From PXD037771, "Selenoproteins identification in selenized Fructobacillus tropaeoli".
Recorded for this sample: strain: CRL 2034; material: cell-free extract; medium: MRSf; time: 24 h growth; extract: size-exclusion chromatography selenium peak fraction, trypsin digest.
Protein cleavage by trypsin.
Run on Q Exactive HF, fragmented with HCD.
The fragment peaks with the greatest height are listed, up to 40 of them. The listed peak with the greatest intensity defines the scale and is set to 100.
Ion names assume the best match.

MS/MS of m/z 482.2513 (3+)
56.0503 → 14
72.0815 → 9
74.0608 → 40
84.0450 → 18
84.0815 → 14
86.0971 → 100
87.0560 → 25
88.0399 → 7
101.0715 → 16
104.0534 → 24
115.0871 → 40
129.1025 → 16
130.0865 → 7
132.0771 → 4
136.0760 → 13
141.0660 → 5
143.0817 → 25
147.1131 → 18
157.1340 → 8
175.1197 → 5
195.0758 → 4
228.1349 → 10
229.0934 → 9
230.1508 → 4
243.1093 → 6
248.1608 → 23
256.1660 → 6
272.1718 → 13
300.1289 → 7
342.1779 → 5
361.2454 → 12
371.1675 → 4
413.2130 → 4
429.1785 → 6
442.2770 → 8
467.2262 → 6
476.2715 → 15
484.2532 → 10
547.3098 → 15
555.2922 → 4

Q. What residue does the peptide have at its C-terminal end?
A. Residue: lysine (K).

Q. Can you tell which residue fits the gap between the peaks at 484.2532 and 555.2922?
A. A difference of 71.0390 is observed; it matches alanine (A), residue mass 71.0371.

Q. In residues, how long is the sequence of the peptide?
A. It has 14 residues.

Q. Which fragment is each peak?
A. 147.1131 y1 | 74.0608 y1²⁺ | 248.1608 y2 | 361.2454 y3 | 476.2715 y4 | 547.3098 y5 | 143.0817 b2 | 256.1660 b3 | 484.2532 b5 | 555.2922 b6 | 129.1025 y1-H2O | 130.0865 y1-NH3 | 230.1508 y2-H2O | 467.2262 b5-NH3 | 115.0871 a2 | 228.1349 internal-IN | 229.0934 internal-NN | 243.1093 internal-NQ | 300.1289 internal-NNA | 342.1779 internal-INN | 413.2130 internal-AINN | 84.0450 imm. Q-NH3 | 84.0815 imm. K-NH3 | 86.0971 imm. L/I | 87.0560 imm. N | 88.0399 imm. D | 101.0715 imm. Q

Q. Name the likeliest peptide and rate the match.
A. {"AAINNATNQADITK": "99%"}

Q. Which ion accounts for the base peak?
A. At m/z 86.0971: imm. L/I, corresponding to the immonium ion of leucine or isoleucine.